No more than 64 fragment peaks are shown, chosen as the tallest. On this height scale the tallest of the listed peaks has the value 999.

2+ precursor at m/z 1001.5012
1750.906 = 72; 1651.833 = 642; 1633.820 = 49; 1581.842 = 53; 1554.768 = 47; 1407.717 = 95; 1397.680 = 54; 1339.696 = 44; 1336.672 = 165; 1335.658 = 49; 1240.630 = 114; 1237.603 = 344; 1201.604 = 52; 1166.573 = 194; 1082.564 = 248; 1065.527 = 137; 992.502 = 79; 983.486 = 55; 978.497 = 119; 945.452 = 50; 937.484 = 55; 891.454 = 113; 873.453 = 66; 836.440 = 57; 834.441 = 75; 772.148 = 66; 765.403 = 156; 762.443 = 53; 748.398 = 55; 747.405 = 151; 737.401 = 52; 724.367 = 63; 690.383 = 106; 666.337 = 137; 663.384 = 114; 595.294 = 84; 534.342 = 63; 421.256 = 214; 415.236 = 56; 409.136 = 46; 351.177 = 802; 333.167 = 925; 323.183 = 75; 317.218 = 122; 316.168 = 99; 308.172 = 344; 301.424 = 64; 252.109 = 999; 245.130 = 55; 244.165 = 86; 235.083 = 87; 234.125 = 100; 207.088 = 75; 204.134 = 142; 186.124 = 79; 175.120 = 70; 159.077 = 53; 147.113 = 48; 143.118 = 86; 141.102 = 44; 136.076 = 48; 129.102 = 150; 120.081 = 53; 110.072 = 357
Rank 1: HNVPFAVATSSGSGPFELK(cam) (tentative, 45%); or HNVPFAVATSSGSGPFE(cam)LK (speculative, 10%); or something unlisted (tentative, 45%)
Precursor neutral mass: 2000.988 Da
Peaks accounted for (first sequence):
- y1, 204.134
- y2, 317.218
- y5, 690.383
- y6, 747.405
- y7, 834.441
- y8, 891.454
- y9, 978.497
- y10, 1065.527
- y11, 1166.573
- y12, 1237.603
- y13, 1336.672
- y14, 1407.717
- y15, 1554.768
- y16, 1651.833
- y17, 1750.906
- b2, 252.109
- b3, 351.177
- b5, 595.294
- b6, 666.337
- b7, 765.403
- b8, 836.440
- b9, 937.484
- y1-H2O, 186.124
- y8-H2O, 873.453
- y16-H2O, 1633.820
- b2-NH3, 235.083
- b3-H2O, 333.167
- a3, 323.183
- precursor-H2O++, 992.502
- int. PF, 245.130
- int. PFA, 316.168
- int. VPFA, 415.236
- imm H, 110.072
- imm F, 120.081

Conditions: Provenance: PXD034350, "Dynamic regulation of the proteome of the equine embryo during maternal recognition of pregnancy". The sample material stems from Equus caballus. Conditions of this sample: material: embryo (conceptus). The proteins underwent trypsin digestion. The measurements used Q Exactive HF as the mass spectrometer and HCD for fragmentation.